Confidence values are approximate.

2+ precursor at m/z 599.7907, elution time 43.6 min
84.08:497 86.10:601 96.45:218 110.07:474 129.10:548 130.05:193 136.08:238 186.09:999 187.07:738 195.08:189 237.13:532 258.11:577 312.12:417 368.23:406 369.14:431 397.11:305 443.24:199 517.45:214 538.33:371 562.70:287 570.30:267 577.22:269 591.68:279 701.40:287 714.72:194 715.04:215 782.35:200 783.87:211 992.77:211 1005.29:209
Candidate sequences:
1. (-17.03)-QEAGEYAVHVL (very strong)
Calculated monoisotopic mass: 1197.5666 Da
Mass error: +0.2 ppm
Intensity explained: 35%
Taxon: Homo sapiens
Precursor neutral mass: 1197.567 Da
Stretches of unproven order: Q1-A3, A7-V8, H9-L11
Annotation: 368.23 y3, 538.33 y5, 701.40 y6, 312.12 b3, 369.14 b4, 258.11 internal EAG, 86.10 Imm-L/I, 110.07 Imm-H, 136.08 Imm-Y

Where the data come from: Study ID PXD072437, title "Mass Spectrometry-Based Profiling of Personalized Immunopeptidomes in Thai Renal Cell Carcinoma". In terms of species, the sample is from Homo sapiens. Sample conditions: material: kidney tumour tissue; clinical group: renal cell carcinoma; extract: HLA class I immunopeptides (W6/32 immunoprecipitation); fraction: 3. Peptides analyzed as is, no protease digest. Mass spectrometer: Q Exactive HF.